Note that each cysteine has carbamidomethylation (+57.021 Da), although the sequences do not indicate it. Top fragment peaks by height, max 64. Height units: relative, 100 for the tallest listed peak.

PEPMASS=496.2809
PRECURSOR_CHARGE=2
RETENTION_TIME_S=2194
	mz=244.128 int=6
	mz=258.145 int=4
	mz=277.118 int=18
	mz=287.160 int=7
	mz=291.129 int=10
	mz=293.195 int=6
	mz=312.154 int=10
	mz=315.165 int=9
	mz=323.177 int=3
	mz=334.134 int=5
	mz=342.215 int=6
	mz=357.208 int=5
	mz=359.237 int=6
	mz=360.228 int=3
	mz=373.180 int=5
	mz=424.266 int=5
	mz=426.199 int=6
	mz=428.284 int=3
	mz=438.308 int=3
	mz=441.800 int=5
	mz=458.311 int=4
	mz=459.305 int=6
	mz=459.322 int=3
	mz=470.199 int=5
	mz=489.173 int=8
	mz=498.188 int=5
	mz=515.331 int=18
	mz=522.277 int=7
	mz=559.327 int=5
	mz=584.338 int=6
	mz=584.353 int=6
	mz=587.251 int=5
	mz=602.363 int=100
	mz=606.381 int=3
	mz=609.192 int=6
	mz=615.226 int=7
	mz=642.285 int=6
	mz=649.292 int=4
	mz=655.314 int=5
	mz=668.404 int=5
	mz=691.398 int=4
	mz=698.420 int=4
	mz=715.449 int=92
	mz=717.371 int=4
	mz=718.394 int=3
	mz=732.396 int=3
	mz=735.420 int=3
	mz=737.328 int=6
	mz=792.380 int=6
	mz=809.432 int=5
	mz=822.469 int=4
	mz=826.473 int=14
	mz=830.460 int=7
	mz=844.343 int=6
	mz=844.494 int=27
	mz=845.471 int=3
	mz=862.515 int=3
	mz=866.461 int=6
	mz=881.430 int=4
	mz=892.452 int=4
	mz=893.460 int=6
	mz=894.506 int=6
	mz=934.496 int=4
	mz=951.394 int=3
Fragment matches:
359.237: y3 +AIR
458.311: y4 +V
515.331: y5 +G
602.363: y6 +S
715.449: y7 +L
844.494: y8 +E
277.118: b2 +FE
342.215: y3-NH3
584.353: y6-H2O
698.420: y7-NH3
826.473: y8-H2O
244.128: int(SGV)
258.145: int(LSG)
315.165: int(SGVA)
Assignment: FELSGVAIR
Conf.: 0.99
Other possibilities: n/a
Modified residues: none | Chemical formula: C45H74N12O13 | Calculated mass: 990.5498 Da | Precursor error: -2.6 ppm | Matched intensity: 55% | Bonds covered: 6 of 8 | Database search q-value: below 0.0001 | Organism: Caulobacter vibrioides | Observed mass: 990.547 Da | Stretches of unproven order: A7-R9

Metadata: The sample originates from Caulobacter vibrioides NA1000. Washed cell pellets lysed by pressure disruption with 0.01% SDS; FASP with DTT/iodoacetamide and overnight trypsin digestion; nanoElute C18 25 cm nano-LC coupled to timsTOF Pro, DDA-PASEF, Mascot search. Recorded for this sample: strain: NA1000; material: whole cells. Enzymatic digestion was performed using trypsin. Instrument of acquisition: timsTOF Pro.